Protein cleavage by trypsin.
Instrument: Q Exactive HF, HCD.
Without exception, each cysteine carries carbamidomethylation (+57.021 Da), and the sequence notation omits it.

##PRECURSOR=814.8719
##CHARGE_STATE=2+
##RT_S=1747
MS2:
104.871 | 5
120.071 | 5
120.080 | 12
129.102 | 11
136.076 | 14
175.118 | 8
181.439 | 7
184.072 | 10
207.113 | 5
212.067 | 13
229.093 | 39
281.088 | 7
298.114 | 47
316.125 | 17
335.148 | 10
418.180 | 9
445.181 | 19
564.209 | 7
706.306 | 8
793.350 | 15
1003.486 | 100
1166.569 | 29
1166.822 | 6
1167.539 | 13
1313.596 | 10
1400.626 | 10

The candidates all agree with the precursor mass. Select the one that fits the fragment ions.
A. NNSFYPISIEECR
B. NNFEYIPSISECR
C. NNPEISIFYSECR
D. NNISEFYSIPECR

A, namely NNSFYPISIEECR. Counting the matched b and y ions gives 10 for A, 4 for B, 4 for C and 4 for D.

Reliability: very high
Matched peaks:
175.118 y1
335.148 y2
706.306 y5
793.350 y6
1003.486 y8
1166.569 y9
1313.596 y10
1400.626 y11
229.093 b2
316.125 b3
212.067 b2-NH3
298.114 b3-H2O
445.181 b4-H2O
120.080 immonium F
136.076 immonium Y